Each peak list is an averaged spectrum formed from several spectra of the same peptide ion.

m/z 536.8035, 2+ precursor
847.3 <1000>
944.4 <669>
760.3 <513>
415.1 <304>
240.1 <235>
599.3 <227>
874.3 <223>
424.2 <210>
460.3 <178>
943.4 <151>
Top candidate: KANLDAIAEK - 60% or another sequence or form - 40%
Peak labels:
y4+ 460.3
y9+ 944.4

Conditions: This one is from Zea mays. Fragmentation = HCD. MS2 resolution: low (0.5 m/z tolerance).